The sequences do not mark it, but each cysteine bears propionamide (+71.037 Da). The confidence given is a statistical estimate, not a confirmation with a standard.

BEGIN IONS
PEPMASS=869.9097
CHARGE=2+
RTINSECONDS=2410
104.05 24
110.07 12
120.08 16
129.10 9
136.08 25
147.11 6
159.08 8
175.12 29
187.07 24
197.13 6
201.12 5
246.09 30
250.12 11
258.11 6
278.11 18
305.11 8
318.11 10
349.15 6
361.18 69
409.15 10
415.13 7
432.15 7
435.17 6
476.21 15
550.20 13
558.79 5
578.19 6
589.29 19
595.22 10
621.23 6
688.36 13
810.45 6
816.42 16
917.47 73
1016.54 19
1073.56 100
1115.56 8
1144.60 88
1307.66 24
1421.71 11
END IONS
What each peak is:
Imm-M	104.05
Imm-Y	136.08
a2+	159.08
y1+	175.12
b2+	187.07
int VT	201.12
int MN	246.09
int NY-CO	250.12
int NY	278.11
b3+	318.11
int NYA	349.15
y3+	361.18
int MNY	409.15
b4-NH3+	415.13
b4+	432.15
y4+	476.21
b5-NH3+	578.19
y5+	589.29
b5+	595.22
y6+	688.36
y7+	816.42
y8+	917.47
y9+	1016.54
y10+	1073.56
y11+	1144.60
y12+	1307.66
y13+	1421.71
Leading candidate: GEMNYAGVTQVLDGER - very high
Molecular formula: C72H115N21O27S | Share of listed intensity explained: 86% | Bonds covered: 13 of 15 | Observed mass: 1737.805 Da | Residues whose order the peaks leave open: G1-E2, G14-E15

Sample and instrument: Enzyme used for proteolysis: trypsin. The instrument used was Q Exactive.